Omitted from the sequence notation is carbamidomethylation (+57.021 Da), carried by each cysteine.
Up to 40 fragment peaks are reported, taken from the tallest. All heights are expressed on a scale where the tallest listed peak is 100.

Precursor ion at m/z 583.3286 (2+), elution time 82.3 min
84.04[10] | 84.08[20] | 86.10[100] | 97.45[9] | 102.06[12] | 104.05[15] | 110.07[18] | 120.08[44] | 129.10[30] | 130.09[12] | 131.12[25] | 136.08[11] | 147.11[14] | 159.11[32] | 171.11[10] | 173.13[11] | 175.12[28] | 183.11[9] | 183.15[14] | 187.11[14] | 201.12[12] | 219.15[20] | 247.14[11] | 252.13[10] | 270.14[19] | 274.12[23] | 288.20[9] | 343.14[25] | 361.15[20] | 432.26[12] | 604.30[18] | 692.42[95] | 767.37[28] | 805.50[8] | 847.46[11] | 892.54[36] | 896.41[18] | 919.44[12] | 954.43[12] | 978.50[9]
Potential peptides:
1. LCSIPIHGIR [99%]
Formula: C51H88N16O13S; Matched intensity: 48%; Bonds covered: 5 of 9; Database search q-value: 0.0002; Taxon: Mus musculus; Measured neutral mass: 1164.643 Da
Identified fragments: 86.10 imm. L/I; 110.07 imm. H; 171.11 int. GI; 173.13 int. SI-CO; 175.12 y1; 183.11 int. SI-H2O; 201.12 int. SI; 274.12 b2; 288.20 y2; 343.14 b3-H2O; 361.15 b3; 692.42 y6; 805.50 y7; 892.54 y8

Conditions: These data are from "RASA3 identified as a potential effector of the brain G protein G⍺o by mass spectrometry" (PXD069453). Sample from Mus musculus. The sample: material: whole brain lysate immunoprecipitate; treatment: anti-Gαo IP, GTPγS; dose: 100 µM nucleotide; extract: gel plug in-gel tryptic digest. Protease used: trypsin. Spectra were recorded on Q Exactive Plus using HCD fragmentation.